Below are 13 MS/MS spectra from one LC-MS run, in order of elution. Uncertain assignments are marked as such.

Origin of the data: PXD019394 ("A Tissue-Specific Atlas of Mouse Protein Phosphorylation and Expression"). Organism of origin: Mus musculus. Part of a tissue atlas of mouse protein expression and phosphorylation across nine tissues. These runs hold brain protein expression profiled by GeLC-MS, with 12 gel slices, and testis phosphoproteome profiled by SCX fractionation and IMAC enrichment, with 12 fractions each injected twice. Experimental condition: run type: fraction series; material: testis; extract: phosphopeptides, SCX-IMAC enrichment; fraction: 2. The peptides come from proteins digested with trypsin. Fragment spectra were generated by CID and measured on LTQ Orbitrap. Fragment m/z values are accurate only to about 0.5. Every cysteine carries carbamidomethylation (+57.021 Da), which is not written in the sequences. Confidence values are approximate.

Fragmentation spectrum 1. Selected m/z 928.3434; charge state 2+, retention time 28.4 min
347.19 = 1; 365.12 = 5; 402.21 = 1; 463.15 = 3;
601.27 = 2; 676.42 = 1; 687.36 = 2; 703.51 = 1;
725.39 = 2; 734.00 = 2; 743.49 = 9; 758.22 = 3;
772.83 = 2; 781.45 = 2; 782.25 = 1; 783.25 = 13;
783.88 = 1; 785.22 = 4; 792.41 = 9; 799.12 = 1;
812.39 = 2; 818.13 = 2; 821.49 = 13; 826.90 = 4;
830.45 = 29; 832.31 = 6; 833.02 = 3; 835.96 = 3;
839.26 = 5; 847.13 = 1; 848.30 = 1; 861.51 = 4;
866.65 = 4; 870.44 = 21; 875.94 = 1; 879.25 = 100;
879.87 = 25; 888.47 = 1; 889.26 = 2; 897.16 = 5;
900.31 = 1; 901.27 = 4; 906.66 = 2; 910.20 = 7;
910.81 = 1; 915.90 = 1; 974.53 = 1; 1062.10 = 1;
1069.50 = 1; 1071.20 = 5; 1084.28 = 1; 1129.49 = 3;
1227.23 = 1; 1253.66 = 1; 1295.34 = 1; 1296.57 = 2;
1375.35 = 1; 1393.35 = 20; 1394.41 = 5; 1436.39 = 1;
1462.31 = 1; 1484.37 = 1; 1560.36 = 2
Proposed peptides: {"S(ph)KS(ph)PPKSPEEEGAVS(ph)S": 0.75, "S(ph)KS(ph)PPKSPEEEGAVSS(ph)": 0.15, "S(ph)KS(ph)PPKS(ph)PEEEGAVSS": 0.05}
Peaks accounted for under the best match:
365.12 b3-H3PO4+
463.15 b3+
687.36 b6-H3PO4+
743.49 b14-H3PO4++
758.22 y7+
783.25 b14-H2O++
785.22 b6+
792.41 b14++
826.90 b15-H3PO4++
835.96 y15-H2O++
879.25 prec-H3PO4++
1071.20 y10+
1129.49 b10-H3PO4+
1393.35 y13+
1394.41 y13+ isotope
1560.36 y14+

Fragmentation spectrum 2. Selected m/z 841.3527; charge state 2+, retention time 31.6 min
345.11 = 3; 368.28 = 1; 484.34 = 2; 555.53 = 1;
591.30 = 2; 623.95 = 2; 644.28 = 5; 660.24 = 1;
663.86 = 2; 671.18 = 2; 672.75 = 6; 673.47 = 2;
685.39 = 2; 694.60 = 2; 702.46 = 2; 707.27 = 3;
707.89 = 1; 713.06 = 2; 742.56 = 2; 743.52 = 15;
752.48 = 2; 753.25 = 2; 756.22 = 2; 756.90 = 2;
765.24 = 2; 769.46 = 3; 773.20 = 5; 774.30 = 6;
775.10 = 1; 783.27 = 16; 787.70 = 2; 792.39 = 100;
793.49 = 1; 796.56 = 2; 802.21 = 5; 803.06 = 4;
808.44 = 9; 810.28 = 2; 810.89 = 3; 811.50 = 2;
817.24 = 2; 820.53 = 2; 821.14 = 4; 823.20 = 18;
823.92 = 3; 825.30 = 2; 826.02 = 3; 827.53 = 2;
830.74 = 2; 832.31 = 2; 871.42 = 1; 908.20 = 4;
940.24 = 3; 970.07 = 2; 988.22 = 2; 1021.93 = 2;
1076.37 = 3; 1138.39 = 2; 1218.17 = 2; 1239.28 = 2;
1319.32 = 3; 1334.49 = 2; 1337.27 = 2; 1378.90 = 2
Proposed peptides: {"VAS(ph)PRS(ph)LS(ph)PTTPTK": 0.95}
Modifications: phosphorylation on S3, phosphorylation on S6 and phosphorylation on S8; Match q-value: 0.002
Peaks accounted for:
345.11 y3+
591.30 b5+
644.28 y6+
660.24 b6-H3PO4+
672.75 y11++
707.27 y12-H3PO4++
773.20 b7-H3PO4+
783.27 y13-H2O++ or y13-NH3++
792.39 prec-H3PO4++
940.24 b8-H3PO4+
1138.39 b10-H3PO4+
1319.32 b11-H2O+
1337.27 b11+

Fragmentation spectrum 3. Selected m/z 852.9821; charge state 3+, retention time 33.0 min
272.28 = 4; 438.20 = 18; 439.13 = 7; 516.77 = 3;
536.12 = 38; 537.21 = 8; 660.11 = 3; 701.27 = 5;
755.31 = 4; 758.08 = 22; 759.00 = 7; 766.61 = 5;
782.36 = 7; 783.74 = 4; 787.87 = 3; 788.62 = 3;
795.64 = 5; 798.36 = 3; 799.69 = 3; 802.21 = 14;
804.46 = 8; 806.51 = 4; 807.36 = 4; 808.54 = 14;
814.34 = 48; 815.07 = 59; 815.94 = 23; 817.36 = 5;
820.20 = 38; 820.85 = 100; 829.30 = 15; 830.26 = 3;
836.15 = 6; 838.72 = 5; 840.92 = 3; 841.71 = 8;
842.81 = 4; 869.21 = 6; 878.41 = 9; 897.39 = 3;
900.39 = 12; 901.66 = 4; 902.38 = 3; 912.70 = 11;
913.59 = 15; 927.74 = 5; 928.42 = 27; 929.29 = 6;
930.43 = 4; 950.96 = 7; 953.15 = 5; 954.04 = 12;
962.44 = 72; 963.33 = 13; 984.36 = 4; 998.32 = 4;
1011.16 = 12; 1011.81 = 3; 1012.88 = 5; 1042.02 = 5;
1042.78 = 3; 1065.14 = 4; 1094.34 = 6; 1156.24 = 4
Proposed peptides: {"VGECSGPAAVNNS(ph)SDTES(ph)VPS(ph)PR": 0.30, "VGECSGPAAVNNSS(ph)DTES(ph)VPS(ph)PR": 0.25, "VGECSGPAAVNNS(ph)S(ph)DTESVPS(ph)PR": 0.15, "VGECSGPAAVNNS(ph)SDT(ph)ESVPS(ph)PR": 0.10}
Peaks accounted for under the best match:
438.20 y4-H3PO4+
536.12 y4+
701.27 y11++
758.08 y12++
802.21 y6+
815.07 y13++
820.20 prec-H3PO4+++
829.30 b9+
830.26 b9+ isotope
878.41 b17++
900.39 y15++ or a10+
912.70 b18-H3PO4++
928.42 b10+
929.29 b10+ isotope
984.36 y17++
1011.16 b19++ or b20-H3PO4++
1012.88 y18++
1094.34 b21-H3PO4++

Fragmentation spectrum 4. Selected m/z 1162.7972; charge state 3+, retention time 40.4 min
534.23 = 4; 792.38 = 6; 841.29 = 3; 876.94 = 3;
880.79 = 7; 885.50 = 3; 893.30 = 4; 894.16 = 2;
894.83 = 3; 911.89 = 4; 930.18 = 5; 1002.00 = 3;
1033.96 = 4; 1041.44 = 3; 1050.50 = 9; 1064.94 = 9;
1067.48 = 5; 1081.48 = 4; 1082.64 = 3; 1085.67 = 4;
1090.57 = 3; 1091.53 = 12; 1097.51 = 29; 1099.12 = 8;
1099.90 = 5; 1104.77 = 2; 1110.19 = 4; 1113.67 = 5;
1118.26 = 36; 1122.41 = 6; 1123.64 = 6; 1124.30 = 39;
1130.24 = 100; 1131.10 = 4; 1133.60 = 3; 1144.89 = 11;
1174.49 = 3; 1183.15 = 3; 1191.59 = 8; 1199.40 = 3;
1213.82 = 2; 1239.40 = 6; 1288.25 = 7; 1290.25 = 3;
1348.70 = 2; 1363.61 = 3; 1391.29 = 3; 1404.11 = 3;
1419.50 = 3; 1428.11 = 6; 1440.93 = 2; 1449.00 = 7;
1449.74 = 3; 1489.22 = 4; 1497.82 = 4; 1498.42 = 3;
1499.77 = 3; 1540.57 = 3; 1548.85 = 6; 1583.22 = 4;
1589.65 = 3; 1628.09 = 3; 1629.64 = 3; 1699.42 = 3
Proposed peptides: {"AAFTTPDHAPLS(ph)PQSSVASS(ph)GS(ph)EQTEEQGSSR": 0.35, "AAFTTPDHAPLS(ph)PQSSVAS(ph)SGS(ph)EQTEEQGSSR": 0.20, "AAFTTPDHAPLS(ph)PQSSVAS(ph)S(ph)GSEQTEEQGSSR": 0.10, "AAFTTPDHAPLS(ph)PQS(ph)SVASSGS(ph)EQTEEQGSSR": 0.05}
Peaks accounted for under the best match:
534.23 y5+
792.38 y7+
841.29 b8+
893.30 y8+
894.16 y8+ isotope
1002.00 y19-H3PO4++
1050.50 y20-H3PO4++
1085.67 b21++
1130.24 prec-H3PO4+++
1183.15 y21++
1191.59 b12-H3PO4+
1363.61 b26-H3PO4++
1428.11 b27-H3PO4++
1499.77 y28-H3PO4++
1548.85 y28++

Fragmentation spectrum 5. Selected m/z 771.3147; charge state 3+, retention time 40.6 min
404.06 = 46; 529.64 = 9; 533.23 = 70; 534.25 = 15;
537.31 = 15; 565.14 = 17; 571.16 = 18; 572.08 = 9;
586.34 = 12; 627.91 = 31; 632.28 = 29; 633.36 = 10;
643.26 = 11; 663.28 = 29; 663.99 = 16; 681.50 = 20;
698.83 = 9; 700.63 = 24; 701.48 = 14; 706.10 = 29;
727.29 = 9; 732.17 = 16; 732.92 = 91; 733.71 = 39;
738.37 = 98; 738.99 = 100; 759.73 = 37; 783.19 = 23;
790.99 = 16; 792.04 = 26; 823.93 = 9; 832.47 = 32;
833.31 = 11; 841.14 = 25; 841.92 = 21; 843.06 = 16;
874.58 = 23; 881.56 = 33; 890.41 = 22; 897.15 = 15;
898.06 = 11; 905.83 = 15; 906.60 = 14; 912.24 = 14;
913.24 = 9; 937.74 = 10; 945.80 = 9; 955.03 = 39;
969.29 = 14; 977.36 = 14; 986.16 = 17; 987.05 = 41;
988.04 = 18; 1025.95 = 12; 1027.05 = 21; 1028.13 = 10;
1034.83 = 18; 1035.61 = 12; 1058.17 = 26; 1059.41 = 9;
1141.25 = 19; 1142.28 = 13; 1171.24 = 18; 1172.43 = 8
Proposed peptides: {"ATS(ph)PKS(ph)PSAALNDS(ph)LVECPK": 0.80, "AT(ph)SPKS(ph)PSAALNDS(ph)LVECPK": 0.10}
Peaks accounted for under the best match:
404.06 y3+
529.64 b10++
533.23 y4+
534.25 y4+ isotope
537.31 b11-H3PO4++
565.14 b5+
586.34 b11++
627.91 y10++
632.28 y5+
633.36 y5+ isotope
643.26 b12++
663.28 y11++
698.83 y12++
700.63 b13++
732.17 b6+
738.99 prec-H3PO4+++
790.99 y14++
841.14 b16-H3PO4++ or b15++
874.58 y15++
890.41 b16++
905.83 b17-H3PO4++
912.24 y7+
913.24 y7+ isotope
955.03 b17++
969.29 b9-H2O+
987.05 y17++ or b9+
1058.17 b10+
1141.25 y9+
1142.28 y9+ isotope
1171.24 b11+
1172.43 b11+ isotope

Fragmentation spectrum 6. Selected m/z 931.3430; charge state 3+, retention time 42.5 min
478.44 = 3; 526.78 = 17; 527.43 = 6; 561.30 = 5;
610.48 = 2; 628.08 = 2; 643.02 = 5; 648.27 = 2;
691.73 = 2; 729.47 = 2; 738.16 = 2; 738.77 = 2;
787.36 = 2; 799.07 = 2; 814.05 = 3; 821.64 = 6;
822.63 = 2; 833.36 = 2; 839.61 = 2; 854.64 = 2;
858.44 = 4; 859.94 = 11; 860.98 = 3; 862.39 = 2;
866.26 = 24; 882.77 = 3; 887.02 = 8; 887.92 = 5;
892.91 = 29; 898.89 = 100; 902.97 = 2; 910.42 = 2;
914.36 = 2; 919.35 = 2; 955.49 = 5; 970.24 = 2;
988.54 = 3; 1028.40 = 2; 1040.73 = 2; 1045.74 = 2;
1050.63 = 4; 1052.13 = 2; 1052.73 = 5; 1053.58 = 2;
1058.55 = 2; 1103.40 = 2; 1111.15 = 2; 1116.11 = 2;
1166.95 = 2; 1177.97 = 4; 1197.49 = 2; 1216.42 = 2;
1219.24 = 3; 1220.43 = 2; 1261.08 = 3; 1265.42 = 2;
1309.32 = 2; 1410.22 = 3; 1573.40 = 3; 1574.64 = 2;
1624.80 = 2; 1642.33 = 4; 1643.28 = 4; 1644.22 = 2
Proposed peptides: {"NRS(ph)PS(ph)DSDM(ox)EDYS(ph)PPPSLSEVAR": 0.45, "NRS(ph)PSDS(ph)DM(ox)EDYS(ph)PPPSLSEVAR": 0.40, "NRSPS(ph)DS(ph)DM(ox)EDYS(ph)PPPSLSEVAR": 0.05}
Peaks accounted for under the best match:
526.78 y10++
643.02 y12-H3PO4++
648.27 b10++
787.36 b12++
814.05 y14++
821.64 b13-H3PO4++
858.44 y8+
898.89 prec-H3PO4+++
955.49 y9+
988.54 y17++
1111.15 b19-H3PO4++
1177.97 y20++
1410.22 b11+
1573.40 b12+

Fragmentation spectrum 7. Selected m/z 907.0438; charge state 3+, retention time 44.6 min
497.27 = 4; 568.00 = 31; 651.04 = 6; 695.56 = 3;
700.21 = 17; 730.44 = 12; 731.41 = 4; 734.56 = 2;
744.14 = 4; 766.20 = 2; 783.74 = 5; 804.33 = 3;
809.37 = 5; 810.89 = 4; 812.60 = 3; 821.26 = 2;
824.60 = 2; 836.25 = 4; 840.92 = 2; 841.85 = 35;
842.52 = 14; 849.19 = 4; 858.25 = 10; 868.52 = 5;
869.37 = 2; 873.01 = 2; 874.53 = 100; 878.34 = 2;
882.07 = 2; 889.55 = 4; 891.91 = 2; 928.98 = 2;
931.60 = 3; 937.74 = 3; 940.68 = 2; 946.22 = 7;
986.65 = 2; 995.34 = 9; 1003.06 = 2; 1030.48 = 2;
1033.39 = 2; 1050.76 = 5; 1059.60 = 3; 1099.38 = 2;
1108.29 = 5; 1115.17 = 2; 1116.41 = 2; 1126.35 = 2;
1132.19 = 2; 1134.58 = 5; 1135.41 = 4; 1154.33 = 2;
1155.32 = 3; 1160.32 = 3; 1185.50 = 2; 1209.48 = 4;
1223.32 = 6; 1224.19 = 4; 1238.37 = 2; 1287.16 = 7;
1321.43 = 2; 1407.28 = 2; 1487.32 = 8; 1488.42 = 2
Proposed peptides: {"SSQGLEEKS(ph)QS(ph)PS(ph)PPPLPEDLEK": 0.40, "SS(ph)QGLEEKSQS(ph)PS(ph)PPPLPEDLEK": 0.20, "S(ph)SQGLEEKSQS(ph)PS(ph)PPPLPEDLEK": 0.20}
Peaks accounted for under the best match:
568.00 y10++
651.04 y12-H3PO4++
700.21 y12++
730.44 y6+
734.56 y13-H3PO4++
841.85 b14++
874.53 prec-H3PO4+++
940.68 y8+
1134.58 y10+
1135.41 y10+ isotope
1160.32 y20-H3PO4++
1238.37 b22-H3PO4++
1287.16 b22++
1321.43 b11+

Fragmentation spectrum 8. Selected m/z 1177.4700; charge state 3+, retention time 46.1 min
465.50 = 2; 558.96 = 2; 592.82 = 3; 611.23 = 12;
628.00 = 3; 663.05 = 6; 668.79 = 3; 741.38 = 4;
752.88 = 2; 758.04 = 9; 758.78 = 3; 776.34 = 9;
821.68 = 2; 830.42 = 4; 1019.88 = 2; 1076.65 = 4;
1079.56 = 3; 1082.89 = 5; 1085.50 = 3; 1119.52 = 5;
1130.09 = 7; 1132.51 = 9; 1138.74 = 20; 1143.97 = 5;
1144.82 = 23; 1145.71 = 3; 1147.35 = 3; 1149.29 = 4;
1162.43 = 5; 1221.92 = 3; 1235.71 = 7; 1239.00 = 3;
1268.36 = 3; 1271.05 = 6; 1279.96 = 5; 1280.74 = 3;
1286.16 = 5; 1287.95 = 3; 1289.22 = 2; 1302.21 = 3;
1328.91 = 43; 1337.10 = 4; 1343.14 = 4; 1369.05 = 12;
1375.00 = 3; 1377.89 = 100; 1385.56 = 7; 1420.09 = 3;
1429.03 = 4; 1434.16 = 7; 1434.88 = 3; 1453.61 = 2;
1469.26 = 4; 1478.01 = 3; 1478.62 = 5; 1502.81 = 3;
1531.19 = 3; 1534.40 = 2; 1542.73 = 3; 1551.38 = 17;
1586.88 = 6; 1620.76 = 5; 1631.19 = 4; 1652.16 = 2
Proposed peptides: {"AAQSAFSIPS(ph)AGGGGGPYGSQDS(ph)VHSS(ph)PEDSVGAR": 0.10, "AAQSAFSIPSAGGGGGPYGS(ph)QDSVHS(ph)S(ph)PEDSVGAR": 0.10, "AAQSAFSIPSAGGGGGPYGS(ph)QDS(ph)VHSS(ph)PEDSVGAR": 0.05, "AAQSAFSIPSAGGGGGPYGS(ph)QDSVHSS(ph)PEDS(ph)VGAR": 0.05}
Peaks accounted for under the best match:
611.23 y11++
752.88 y14-H3PO4++
776.34 b8+
830.42 y8+
1302.21 b27-H3PO4++
1369.05 y27-H2O++
1377.89 y27++
1385.56 y28-H3PO4++
1429.03 y29-H3PO4++
1478.01 y29++
1502.81 y30-H3PO4++
1551.38 y30++

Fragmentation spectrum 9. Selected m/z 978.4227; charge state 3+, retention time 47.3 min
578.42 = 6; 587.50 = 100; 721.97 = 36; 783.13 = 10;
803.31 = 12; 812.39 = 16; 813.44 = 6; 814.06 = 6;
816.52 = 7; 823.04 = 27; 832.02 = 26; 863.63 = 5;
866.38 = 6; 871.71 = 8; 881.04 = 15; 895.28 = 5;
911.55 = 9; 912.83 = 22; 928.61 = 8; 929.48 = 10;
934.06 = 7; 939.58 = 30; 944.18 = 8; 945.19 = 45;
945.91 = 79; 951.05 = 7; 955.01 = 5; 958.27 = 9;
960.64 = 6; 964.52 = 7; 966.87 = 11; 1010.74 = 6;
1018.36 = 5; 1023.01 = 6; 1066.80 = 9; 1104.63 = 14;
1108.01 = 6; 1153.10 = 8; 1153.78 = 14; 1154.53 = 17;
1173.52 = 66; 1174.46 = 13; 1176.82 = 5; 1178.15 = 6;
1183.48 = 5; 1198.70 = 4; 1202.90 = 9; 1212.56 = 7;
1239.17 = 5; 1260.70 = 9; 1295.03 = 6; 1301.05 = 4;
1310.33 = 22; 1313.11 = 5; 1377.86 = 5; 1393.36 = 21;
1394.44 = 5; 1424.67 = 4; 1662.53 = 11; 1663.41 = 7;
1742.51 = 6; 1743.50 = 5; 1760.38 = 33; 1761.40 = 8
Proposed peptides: {"S(ph)PLLSASHS(ph)GNVT(ph)PTAPPYLQESSPR": 0.25, "S(ph)PLLSAS(ph)HSGNVT(ph)PTAPPYLQESSPR": 0.25, "S(ph)PLLS(ph)ASHSGNVT(ph)PTAPPYLQESSPR": 0.15, "SPLLS(ph)AS(ph)HSGNVT(ph)PTAPPYLQESSPR": 0.10}
Peaks accounted for under the best match:
587.50 y10++
721.97 y13++
803.31 y14-H2O++
812.39 y14++
832.02 b16-H3PO4++
871.71 b16-H2O++
881.04 b16++
929.48 b17++
945.91 prec-H3PO4+++
1010.74 b19-H3PO4++
1066.80 b20-H3PO4++
1173.52 y10+
1174.46 y10+ isotope
1212.56 b12-H3PO4+
1239.17 b23-H3PO4++
1310.33 b12+
1393.36 b13-H3PO4+
1394.44 b13-H3PO4+ isotope
1424.67 y13-H2O+
1662.53 b16-H3PO4+
1663.41 b16-H3PO4+ isotope
1742.51 b16-H2O+
1760.38 b16+
1761.40 b16+ isotope

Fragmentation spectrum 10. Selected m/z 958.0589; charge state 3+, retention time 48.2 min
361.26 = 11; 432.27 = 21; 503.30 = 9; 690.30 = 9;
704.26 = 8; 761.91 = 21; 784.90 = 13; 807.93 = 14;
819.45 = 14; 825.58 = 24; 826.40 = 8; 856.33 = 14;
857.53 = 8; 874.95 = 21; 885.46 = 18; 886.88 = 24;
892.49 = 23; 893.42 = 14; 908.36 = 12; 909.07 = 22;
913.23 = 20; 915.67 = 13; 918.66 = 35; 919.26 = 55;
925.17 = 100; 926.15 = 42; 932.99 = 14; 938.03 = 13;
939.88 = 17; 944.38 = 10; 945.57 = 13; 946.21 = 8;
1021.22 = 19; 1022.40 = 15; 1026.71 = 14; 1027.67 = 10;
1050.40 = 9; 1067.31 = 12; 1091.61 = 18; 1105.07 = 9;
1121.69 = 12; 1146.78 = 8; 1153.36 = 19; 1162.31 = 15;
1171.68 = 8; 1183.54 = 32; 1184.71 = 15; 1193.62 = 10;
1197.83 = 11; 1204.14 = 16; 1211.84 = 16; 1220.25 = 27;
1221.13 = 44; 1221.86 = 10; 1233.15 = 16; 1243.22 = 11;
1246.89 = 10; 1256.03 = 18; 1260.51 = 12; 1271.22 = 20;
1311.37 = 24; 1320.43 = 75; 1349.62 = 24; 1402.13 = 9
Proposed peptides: {"SLGNNGFEMATVQDSSS(ph)PLS(ph)DAAAEGR with an M+1 precursor": 0.35, "SLGNNGFEMATVQDS(ph)SSPLS(ph)DAAAEGR with an M+1 precursor": 0.35, "SLGNNGFEMATVQDSS(ph)SPLS(ph)DAAAEGR with an M+1 precursor": 0.20, "SLGNNGFEMATVQDS(ph)SS(ph)PLSDAAAEGR with an M+1 precursor": 0.05}
Peaks accounted for under the best match:
361.26 y3+
432.27 y4+
503.30 y5+
690.30 b7+
704.26 y13++
761.91 y14++
819.45 b8+
856.33 y8+
857.53 y8+ isotope
925.17 prec-H3PO4+++
1021.22 b10+
1022.40 b10+ isotope
1026.71 y19++
1091.61 y20++
1171.68 b23-H3PO4++
1193.62 y22++
1256.03 b24++
1320.43 y12+
1349.62 b13+

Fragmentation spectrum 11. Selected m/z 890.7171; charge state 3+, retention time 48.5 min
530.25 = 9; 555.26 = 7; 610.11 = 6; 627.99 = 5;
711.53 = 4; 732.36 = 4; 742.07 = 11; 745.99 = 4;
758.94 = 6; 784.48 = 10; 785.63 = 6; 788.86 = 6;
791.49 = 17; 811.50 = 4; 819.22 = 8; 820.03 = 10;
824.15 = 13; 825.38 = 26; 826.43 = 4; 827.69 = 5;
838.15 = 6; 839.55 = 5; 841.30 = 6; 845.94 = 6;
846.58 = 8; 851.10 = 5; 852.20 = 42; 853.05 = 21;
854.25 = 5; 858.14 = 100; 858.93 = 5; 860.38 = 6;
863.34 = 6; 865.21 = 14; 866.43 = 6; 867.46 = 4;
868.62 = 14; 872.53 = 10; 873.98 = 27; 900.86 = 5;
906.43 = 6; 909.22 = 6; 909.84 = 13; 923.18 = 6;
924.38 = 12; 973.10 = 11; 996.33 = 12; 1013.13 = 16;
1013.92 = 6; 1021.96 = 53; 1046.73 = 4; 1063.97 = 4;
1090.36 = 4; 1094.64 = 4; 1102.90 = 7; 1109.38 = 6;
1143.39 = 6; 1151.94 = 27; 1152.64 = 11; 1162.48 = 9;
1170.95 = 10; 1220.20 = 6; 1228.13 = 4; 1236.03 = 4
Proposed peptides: {"SLS(ph)PYPKAPS(ph)PEFLNGNNS(ph)VVGR": 0.80, "S(ph)LSPYPKAPS(ph)PEFLNGNNS(ph)VVGR": 0.15}
Peaks accounted for under the best match:
530.25 b5-H3PO4+
732.36 b13-H3PO4++
742.07 y13++
784.48 y8-H3PO4+
785.63 y8-H3PO4+ isotope
788.86 b14-H3PO4++
824.15 y21+++
825.38 y7+ or y14++
845.94 b15-H3PO4++
858.14 prec-H3PO4+++
860.38 y16-H3PO4++
873.98 y15++
906.43 b8-H2O+
909.84 y16++
924.38 b8+
973.10 y18-H3PO4++ or y17++
996.33 y9+
1013.13 y18-H2O++
1021.96 y18++
1090.36 b10-H3PO4+
1109.38 y10+
1151.94 y20++
1170.95 b21-H3PO4++ or b20++
1220.20 b21++

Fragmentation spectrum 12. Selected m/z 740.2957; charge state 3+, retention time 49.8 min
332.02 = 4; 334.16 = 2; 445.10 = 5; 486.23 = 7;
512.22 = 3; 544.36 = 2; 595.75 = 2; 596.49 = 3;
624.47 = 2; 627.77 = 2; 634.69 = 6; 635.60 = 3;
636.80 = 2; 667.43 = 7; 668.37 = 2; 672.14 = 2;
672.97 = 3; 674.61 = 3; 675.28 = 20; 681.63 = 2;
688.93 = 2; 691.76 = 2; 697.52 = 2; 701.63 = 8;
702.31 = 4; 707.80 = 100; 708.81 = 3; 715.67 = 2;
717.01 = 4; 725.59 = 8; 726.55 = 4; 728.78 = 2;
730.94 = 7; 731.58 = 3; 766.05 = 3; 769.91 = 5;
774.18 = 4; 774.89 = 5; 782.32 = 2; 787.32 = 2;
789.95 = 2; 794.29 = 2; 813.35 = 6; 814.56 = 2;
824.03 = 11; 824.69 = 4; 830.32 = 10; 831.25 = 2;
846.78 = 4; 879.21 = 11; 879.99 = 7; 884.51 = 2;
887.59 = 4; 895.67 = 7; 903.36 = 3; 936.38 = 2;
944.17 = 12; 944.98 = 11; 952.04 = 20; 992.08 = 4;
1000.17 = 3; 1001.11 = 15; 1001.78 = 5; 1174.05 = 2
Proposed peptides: {"FALLQVDSGS(ph)GS(ph)DS(ph)EPGKGK": 0.65, "FALLQVDS(ph)GSGS(ph)DS(ph)EPGKGK": 0.10}
Peaks accounted for under the best match:
445.10 b4+
486.23 y5+
512.22 y10-H3PO4++
672.14 b6+
672.97 y12++
707.80 prec-H3PO4+++
725.59 y14-H3PO4++
774.18 y14++
787.32 b7+
824.03 y15++
879.21 y8-H2O+ or y16-NH3++
887.59 y16++
944.17 y17++ or b17++
952.04 y18-H3PO4++
1001.11 y18++

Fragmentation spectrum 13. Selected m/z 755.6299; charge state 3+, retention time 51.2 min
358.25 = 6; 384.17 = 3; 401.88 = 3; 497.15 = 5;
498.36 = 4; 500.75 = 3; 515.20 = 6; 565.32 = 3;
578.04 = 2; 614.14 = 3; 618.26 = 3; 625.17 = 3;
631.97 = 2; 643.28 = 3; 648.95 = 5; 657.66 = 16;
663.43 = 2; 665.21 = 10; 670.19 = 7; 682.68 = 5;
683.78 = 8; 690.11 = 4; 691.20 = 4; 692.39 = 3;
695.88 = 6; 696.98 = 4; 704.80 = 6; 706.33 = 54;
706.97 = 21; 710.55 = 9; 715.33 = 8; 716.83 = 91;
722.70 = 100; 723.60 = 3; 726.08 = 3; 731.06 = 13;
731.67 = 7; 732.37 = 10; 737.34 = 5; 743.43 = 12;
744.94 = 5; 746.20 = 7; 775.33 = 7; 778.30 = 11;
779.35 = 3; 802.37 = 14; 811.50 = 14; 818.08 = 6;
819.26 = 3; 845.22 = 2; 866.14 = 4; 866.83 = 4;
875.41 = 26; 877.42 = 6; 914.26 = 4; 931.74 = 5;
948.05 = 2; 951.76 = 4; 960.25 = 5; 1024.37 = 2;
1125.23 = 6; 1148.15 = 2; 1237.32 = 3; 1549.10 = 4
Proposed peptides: {"ASWGLQDS(ph)PGST(ph)DSPWQER with an M+1 precursor": 0.55, "ASWGLQDS(ph)PGS(ph)TDSPWQER with an M+1 precursor": 0.35}
Peaks accounted for under the best match:
358.25 y5++
384.17 b4-H2O+
497.15 b5-H2O+
500.75 y8-H3PO4++
515.20 b5+
618.26 y4+
643.28 b6+
665.21 b12-H2O++
670.19 y11++
682.68 b13-H3PO4++
704.80 y12-H3PO4++
715.33 y5+
722.70 prec-H3PO4+++
802.37 y6+
811.50 y13++
875.41 y14++
960.25 y16++